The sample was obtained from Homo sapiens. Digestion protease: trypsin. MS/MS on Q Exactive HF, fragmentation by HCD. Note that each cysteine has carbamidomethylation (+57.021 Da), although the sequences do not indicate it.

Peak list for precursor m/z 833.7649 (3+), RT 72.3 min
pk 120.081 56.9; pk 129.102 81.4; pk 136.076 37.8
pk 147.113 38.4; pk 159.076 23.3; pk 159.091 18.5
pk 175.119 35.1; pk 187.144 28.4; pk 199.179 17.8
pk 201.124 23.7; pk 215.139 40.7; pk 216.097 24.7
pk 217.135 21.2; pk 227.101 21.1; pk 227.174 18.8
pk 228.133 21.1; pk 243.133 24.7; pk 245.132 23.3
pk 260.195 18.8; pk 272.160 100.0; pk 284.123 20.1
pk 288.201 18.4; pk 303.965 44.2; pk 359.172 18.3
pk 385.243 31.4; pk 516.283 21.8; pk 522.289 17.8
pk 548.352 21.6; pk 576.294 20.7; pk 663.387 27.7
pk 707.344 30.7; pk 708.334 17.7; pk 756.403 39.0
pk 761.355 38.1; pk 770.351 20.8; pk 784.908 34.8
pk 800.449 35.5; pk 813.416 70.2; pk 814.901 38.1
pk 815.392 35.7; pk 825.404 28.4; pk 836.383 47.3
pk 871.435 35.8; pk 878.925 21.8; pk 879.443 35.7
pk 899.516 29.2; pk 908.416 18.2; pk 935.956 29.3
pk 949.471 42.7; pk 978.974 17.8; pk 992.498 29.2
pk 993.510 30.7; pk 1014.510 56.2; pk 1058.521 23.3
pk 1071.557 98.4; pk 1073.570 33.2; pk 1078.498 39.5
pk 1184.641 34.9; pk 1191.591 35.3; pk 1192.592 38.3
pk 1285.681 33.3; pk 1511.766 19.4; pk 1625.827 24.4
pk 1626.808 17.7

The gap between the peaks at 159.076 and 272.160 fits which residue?
Measured gap 113.084 versus residue mass 113.084: a match to leucine or isoleucine (L/I).

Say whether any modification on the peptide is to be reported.
Modifications to report: none.

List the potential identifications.
TGILMLNMGGPETLGDVHDFLLR
Confidence: 99%

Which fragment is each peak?
175.119 y1, 288.201 y2, 548.352 y4, 663.387 y5, 800.449 y6, 899.516 y7, 1071.557 y9, 1184.641 y10, 1285.681 y11, 1511.766 y13, 756.403 y13(2+), 784.908 y14(2+), 1625.827 y15, 813.416 y15(2+), 878.925 y16(2+), 935.956 y17(2+), 992.498 y18(2+), 159.076 b2, 272.160 b3, 385.243 b4, 516.283 b5, 284.123 int(GPE), 359.172 int(MLN), 120.081 Imm-F

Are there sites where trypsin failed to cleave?
Missed cleavages: none.

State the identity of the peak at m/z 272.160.
m/z 272.160 is identified as b3, representing the first 3 residues (TGI), charge 1+.

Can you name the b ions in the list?
b2, b3, b4 and b5.

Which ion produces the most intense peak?
The identity of the m/z 272.160 peak is b3: the first 3 residues (TGI), charge 1+.